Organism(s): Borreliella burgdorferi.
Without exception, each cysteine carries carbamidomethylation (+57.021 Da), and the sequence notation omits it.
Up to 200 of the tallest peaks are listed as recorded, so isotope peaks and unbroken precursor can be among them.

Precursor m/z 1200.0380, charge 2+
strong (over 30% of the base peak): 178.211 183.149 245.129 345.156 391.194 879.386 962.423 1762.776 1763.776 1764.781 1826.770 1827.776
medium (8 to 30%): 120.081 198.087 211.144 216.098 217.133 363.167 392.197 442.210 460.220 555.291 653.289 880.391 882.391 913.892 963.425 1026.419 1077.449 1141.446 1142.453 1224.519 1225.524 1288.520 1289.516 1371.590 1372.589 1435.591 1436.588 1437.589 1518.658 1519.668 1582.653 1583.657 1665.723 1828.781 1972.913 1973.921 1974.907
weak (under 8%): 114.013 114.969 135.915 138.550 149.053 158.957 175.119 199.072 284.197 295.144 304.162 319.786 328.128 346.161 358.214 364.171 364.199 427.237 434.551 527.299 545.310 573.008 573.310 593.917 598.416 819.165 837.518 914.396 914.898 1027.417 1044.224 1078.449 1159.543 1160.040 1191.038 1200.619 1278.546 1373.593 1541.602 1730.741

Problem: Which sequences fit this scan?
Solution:
1. QSFPIPFFFFDM(+15.99)PEFDSER: 0.99

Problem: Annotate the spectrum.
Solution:
- 120.081: immonium F
- 175.119: y1
- 198.087: b2-H2O
- 199.072: b2-NH3
- 216.098: b2
- 304.162: y2
- 345.156: b3-H2O
- 346.161: b3-H2O iso1
- 358.214: int(FPI)
- 363.167: b3
- 364.171: b3 iso1
- 391.194: y3
- 392.197: int(PFF)
- 442.210: b4-H2O
- 460.220: b4
- 555.291: b5-H2O
- 653.289: y5
- 879.386: y7
- 880.391: y7 iso1
- 913.892: y14²⁺
- 914.396: y14²⁺ iso1
- 914.898: y14²⁺ iso2
- 962.423: y8-CH4SO
- 963.425: y8-CH4SO iso1
- 1026.419: y8
- 1027.417: y8 iso1
- 1077.449: y9-CH4SO
- 1078.449: y9-CH4SO iso1
- 1141.446: y9
- 1142.453: y9 iso1
- 1191.038: parent-H2O²⁺
- 1224.519: y10-CH4SO
- 1225.524: y10-CH4SO iso1
- 1288.520: y10
- 1289.516: y10 iso1
- 1371.590: y11-CH4SO
- 1372.589: y11-CH4SO iso1
- 1373.593: y11-CH4SO iso2
- 1435.591: y11
- 1436.588: y11 iso1
- 1437.589: y11 iso2
- 1518.658: y12-CH4SO
- 1519.668: y12-CH4SO iso1
- 1582.653: y12
- 1583.657: y12 iso1
- 1665.723: y13-CH4SO
- 1762.776: y14-CH4SO
- 1763.776: y14-CH4SO iso1
- 1764.781: y14-CH4SO iso2
- 1826.770: y14
- 1827.776: y14 iso1
- 1828.781: y14 iso2
- 1972.913: y16-CH4SO
- 1973.921: y16-CH4SO iso1
- 1974.907: y16-CH4SO iso2

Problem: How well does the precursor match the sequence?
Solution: The m/z calculates to 1200.0381, so the error is -0.1 ppm.